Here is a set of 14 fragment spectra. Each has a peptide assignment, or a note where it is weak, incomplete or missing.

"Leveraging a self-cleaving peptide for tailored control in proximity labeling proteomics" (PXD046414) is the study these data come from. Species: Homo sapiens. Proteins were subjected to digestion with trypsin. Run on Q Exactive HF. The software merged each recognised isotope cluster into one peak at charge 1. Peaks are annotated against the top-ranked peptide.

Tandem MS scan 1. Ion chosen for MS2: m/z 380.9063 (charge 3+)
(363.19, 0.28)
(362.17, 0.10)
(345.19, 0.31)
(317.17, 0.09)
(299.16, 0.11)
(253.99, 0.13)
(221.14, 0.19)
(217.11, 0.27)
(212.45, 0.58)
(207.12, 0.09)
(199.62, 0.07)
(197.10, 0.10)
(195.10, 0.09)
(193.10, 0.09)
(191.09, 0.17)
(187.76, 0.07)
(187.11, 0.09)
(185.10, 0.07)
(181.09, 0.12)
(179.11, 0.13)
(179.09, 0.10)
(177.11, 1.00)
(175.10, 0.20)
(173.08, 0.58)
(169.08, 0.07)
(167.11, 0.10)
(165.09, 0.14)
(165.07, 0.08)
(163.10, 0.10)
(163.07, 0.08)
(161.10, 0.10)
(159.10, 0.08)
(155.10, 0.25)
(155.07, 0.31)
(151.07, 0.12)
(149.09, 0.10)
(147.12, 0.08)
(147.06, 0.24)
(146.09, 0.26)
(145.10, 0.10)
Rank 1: none found

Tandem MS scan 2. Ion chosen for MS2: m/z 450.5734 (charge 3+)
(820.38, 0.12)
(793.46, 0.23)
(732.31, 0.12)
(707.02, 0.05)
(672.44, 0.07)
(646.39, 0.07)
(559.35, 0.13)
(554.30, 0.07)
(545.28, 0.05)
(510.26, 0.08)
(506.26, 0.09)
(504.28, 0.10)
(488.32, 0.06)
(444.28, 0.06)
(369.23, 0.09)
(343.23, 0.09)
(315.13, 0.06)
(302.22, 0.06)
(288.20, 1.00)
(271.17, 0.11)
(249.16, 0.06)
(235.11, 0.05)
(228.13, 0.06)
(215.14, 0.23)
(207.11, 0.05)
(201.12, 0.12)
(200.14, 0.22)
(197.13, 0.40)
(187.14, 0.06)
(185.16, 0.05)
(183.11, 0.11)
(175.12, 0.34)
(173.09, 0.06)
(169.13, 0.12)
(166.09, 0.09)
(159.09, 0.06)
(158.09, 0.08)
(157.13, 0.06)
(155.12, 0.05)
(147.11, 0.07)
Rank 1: unidentified

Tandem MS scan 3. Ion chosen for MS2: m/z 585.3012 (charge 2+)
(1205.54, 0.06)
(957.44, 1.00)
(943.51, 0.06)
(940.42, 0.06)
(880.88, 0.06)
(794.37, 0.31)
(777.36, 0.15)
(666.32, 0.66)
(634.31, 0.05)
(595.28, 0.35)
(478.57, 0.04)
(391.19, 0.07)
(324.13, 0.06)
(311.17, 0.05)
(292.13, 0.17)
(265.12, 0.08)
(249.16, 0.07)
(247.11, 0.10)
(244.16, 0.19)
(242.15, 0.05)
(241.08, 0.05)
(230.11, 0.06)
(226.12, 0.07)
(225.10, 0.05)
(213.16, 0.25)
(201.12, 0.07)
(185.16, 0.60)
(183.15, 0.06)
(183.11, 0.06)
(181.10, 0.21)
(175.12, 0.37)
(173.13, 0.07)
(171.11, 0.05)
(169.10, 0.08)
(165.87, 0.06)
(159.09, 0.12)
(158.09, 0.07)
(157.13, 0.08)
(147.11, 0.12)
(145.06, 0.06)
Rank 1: no reliable match

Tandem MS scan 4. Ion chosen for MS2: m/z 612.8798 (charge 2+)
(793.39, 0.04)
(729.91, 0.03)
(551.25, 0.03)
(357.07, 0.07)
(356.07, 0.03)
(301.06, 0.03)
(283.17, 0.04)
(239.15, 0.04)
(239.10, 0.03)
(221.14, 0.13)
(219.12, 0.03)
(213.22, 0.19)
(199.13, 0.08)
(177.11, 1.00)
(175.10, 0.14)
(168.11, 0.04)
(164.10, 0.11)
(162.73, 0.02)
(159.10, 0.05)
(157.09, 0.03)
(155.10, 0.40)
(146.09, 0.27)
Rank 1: none found

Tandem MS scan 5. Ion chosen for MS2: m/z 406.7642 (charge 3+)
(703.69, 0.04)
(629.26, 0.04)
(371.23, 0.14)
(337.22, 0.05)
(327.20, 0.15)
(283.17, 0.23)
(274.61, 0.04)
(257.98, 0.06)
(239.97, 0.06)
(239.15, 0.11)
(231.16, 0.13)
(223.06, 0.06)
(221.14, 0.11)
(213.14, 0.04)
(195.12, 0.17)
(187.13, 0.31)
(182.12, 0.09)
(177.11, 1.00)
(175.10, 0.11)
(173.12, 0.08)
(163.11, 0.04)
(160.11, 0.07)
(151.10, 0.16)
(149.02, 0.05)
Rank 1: not identified

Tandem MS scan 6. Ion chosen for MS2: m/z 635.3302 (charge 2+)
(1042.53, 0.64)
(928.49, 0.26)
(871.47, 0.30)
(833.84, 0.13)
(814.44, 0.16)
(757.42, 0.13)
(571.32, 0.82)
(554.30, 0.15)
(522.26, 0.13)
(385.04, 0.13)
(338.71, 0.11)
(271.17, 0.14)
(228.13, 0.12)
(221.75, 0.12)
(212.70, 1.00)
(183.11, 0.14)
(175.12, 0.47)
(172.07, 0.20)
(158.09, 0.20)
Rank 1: unidentified

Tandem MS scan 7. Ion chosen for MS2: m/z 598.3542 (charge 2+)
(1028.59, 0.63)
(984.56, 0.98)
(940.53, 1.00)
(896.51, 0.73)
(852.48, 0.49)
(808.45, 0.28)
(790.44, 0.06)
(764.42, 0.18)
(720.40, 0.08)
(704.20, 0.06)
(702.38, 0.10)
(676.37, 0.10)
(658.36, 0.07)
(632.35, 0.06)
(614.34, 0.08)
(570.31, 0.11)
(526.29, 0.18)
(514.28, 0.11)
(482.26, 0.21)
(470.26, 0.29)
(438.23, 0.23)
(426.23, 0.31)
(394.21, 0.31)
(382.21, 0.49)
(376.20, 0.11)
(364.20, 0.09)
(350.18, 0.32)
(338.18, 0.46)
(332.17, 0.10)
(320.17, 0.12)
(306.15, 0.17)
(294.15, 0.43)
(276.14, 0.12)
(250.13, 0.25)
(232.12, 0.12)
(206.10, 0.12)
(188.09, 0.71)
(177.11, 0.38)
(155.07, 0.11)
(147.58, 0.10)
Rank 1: unknown

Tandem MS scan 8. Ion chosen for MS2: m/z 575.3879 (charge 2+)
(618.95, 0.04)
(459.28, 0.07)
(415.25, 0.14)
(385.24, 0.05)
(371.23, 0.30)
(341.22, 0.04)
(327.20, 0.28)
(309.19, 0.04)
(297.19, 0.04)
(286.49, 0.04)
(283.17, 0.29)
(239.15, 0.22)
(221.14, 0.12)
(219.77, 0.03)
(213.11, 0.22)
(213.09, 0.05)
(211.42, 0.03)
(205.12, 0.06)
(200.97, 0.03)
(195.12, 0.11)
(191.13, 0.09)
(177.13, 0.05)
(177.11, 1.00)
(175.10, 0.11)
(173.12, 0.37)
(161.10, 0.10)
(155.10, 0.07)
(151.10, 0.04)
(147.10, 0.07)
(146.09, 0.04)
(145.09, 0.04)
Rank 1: no reliable match

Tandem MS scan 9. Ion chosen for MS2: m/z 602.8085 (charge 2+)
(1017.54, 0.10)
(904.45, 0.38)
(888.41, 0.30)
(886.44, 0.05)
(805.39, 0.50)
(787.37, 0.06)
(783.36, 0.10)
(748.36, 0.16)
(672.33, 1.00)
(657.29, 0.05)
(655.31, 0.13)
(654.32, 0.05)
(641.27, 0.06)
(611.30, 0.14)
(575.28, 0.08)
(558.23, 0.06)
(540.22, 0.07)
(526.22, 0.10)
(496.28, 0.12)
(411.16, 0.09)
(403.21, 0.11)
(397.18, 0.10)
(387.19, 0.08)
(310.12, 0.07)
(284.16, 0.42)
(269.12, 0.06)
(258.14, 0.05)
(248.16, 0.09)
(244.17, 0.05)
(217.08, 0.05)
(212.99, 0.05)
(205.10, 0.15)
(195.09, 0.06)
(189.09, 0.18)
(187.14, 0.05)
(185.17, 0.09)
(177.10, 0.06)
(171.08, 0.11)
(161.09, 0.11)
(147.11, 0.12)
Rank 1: not identified

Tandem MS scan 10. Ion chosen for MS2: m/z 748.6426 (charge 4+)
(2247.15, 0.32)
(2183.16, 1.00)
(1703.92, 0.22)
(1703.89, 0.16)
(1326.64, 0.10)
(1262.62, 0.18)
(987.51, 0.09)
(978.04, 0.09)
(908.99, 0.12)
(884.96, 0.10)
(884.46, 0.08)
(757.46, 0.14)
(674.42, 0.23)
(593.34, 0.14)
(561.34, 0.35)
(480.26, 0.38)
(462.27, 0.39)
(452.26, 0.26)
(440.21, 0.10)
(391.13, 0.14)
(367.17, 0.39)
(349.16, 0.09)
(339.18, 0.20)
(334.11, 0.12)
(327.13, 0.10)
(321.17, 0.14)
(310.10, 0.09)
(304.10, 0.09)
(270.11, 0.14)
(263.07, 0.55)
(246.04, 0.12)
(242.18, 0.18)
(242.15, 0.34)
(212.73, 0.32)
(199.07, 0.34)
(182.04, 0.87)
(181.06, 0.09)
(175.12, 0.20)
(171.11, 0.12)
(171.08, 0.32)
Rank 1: none found

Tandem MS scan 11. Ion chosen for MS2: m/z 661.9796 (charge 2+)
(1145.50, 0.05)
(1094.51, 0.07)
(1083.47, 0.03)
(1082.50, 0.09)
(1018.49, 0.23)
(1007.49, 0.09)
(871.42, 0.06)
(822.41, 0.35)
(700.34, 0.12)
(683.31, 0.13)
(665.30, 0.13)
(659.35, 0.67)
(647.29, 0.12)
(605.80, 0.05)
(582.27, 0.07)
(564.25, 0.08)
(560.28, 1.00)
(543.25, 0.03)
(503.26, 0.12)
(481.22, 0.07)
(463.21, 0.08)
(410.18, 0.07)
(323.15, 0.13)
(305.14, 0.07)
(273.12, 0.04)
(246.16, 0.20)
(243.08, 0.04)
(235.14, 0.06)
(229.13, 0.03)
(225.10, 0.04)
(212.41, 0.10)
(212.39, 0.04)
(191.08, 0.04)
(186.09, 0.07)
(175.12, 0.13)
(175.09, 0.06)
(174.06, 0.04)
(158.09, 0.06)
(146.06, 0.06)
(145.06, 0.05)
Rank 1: unassigned

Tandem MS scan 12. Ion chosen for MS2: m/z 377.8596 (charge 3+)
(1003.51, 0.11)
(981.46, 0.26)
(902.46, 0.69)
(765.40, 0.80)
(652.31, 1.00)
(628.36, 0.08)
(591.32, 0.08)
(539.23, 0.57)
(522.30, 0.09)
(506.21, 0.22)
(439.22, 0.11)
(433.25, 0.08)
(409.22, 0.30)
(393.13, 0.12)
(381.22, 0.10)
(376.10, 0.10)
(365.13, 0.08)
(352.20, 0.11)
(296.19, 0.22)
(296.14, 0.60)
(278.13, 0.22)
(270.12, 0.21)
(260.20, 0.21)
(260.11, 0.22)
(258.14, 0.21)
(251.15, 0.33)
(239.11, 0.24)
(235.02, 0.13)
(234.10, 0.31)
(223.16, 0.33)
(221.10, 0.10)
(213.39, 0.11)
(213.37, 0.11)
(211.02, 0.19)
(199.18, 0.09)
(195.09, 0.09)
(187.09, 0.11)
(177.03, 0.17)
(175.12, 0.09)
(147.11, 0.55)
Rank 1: unidentified

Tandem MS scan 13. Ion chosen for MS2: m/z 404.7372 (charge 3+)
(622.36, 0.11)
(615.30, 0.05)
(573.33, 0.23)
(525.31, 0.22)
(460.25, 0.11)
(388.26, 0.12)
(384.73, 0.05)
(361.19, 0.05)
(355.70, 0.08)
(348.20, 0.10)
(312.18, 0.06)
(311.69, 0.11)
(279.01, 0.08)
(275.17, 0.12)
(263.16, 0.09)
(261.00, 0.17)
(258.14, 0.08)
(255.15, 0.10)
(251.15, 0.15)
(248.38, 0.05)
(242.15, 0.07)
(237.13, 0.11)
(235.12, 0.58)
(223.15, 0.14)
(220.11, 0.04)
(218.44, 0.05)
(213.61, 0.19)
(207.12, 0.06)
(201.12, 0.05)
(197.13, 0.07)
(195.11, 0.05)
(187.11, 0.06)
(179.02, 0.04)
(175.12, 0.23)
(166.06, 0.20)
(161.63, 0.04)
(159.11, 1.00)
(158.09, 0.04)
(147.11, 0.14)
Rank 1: unidentified

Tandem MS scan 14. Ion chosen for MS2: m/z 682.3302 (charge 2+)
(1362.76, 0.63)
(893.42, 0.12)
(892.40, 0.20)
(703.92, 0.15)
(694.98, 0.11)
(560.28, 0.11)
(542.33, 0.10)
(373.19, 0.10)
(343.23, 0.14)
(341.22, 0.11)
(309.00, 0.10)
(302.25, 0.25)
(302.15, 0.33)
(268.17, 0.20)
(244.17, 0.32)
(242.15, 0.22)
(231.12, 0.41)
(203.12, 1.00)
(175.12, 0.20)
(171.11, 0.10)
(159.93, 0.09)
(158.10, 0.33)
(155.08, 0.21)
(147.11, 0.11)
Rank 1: none found